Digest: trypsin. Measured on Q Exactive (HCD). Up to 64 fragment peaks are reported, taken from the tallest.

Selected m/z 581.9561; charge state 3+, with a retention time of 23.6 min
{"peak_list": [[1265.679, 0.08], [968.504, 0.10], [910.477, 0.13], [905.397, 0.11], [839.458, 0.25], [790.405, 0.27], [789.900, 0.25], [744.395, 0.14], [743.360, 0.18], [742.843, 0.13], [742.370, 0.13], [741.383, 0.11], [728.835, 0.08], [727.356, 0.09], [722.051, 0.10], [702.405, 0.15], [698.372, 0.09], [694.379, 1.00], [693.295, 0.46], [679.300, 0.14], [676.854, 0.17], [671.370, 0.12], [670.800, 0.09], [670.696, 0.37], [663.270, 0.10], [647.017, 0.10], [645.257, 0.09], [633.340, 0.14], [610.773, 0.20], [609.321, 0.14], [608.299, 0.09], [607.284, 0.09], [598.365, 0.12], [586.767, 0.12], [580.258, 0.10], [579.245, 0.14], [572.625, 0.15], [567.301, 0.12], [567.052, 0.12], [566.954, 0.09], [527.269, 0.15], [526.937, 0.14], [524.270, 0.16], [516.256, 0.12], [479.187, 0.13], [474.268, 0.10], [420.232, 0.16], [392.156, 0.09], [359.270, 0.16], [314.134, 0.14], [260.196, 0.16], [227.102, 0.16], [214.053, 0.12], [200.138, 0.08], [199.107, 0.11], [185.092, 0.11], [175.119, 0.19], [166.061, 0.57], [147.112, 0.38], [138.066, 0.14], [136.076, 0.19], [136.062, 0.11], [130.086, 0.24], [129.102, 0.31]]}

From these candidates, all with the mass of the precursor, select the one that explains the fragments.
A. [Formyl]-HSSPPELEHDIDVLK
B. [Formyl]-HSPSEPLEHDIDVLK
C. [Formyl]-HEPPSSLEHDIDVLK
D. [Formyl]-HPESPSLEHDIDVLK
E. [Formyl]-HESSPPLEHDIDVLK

Answer: D
Matched b and y ions per candidate: 14 for A, 14 for B, 16 for C, 19 for D and 14 for E.

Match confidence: probable
Peak labels: 129.102 = y1-H2O, 130.086 = y1-NH3, 138.066 = a1, 147.112 = y1, 166.061 = b1, 260.196 = y2, 314.134 = int(PES), 392.156 = b3, 420.232 = y7++, 479.187 = b4, 526.937 = y14+++, 527.269 = y14+++ 13C, 579.245 = b10++, 633.340 = y11++, 645.257 = b6-H2O, 663.270 = b6, 676.854 = y12++, 679.300 = int(PSLEHD), 693.295 = b12++, 702.405 = y6, 741.383 = y13++, 742.843 = b13++, 789.900 = y14++, 790.405 = y14++ 13C, 839.458 = y7, 905.397 = b8, 968.504 = y8, 1265.679 = y11